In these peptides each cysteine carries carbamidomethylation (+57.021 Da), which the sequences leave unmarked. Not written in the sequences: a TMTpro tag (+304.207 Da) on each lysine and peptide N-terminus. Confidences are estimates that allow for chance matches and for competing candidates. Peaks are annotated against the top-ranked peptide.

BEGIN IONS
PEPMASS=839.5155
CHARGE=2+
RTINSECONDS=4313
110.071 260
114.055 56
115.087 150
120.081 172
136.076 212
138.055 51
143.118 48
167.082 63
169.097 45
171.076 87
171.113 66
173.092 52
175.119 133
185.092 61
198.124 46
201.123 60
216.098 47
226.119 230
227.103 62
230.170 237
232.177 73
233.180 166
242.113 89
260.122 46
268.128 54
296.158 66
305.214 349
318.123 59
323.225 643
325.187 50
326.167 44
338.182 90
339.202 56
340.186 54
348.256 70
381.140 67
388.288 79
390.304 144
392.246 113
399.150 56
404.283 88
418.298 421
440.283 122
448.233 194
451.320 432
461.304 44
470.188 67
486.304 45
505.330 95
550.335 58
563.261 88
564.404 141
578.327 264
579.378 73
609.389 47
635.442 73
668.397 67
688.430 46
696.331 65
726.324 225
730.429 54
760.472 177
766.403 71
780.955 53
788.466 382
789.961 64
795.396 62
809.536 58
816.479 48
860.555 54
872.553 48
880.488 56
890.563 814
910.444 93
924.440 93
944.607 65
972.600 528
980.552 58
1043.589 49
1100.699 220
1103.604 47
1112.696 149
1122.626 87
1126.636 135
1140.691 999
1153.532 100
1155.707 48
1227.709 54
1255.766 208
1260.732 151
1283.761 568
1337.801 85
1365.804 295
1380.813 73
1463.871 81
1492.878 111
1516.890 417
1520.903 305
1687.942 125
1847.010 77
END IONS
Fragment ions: 305.21 -> whole tag | 390.30 -> a1 | 418.30 -> b1 | 451.32 -> y1 | 550.34 -> a2 | 564.40 -> y2 | 578.33 -> b2 | 635.44 -> y3 | 760.47 -> a4 | 788.47 -> b4 | 872.55 -> y6-H2O | 890.56 -> y6 | 1043.59 -> b7 | 1100.70 -> y8 | 1227.71 -> b9 | 1260.73 -> y9
Peptide candidates:
1. ICPLPGTALK: high, 99%
Calculated mass: 1677.0144 Da
Cleavages seen: 6 of 9
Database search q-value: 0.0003
Observed mass: 1677.016 Da
Order not shown by the fragments: P3-L4, P5-T7

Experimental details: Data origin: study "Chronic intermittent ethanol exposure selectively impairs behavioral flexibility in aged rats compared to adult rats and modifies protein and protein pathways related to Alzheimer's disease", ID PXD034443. The sample material stems from Rattus norvegicus. Experimental condition: material: hippocampus; time: aged (70 weeks old at start); tmt mix: ethanol gavage and water gavage rats; fraction: 20. The enzyme used for digestion was trypsin. Source instrument: Q Exactive HF.